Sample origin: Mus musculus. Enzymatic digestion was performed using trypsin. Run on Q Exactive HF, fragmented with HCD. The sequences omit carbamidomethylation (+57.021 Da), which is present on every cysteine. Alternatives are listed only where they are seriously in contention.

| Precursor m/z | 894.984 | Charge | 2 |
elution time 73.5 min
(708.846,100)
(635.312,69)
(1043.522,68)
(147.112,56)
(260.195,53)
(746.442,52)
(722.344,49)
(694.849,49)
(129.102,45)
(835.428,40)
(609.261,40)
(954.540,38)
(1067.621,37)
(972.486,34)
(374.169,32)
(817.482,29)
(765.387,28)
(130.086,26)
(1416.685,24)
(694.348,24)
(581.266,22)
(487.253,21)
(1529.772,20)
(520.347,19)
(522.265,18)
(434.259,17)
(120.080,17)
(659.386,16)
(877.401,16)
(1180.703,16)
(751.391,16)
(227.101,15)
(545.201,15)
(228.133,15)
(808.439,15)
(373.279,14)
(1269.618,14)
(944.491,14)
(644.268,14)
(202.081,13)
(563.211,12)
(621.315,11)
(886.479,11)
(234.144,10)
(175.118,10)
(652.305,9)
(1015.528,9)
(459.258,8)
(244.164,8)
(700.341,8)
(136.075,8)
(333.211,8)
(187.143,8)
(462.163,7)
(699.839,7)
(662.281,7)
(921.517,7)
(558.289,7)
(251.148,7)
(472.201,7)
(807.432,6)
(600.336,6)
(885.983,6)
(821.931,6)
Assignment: LNEDHLLHAPEFIIK [firm, 99%]
Mods: none
Chemical formula: C83H129N21O23
Calculated mass: 1787.9570 Da
Intensity explained: 81%
Bonds covered: 11 of 14
Protein match: Myomesin-1 (Myom1, Q62234)
Precursor neutral mass: 1787.953 Da
Order not shown by the fragments: L1-N2, E3-D4, P10-E11
Fragment ions:
147.112	y1
260.195	y2
373.279	y3
520.347	y4
746.442	y6
817.482	y7
954.540	y8
1067.621	y9
1180.703	y10
659.386	y11^2
228.133	b2
472.201	b4
609.261	b5
722.344	b6
835.428	b7
972.486	b8
1043.522	b9
522.265	b9^2
1269.618	b11
635.312	b11^2
1416.685	b12
708.846	b12^2
1529.772	b13
765.387	b13^2
821.931	b14^2
129.102	y1-H2O
130.086	y1-NH3
699.839	b12-H2O^2
581.266	a5
694.348	a6
807.432	a7
944.491	a8
1015.528	a9
885.983	p-H2O^2
227.101	int PE
251.148	int HL
374.169	int PEF
487.253	int PEFI
600.336	int PEFII
120.080	imm. F
700.341	b12-H2O^2+i
886.479	p-H2O^2+i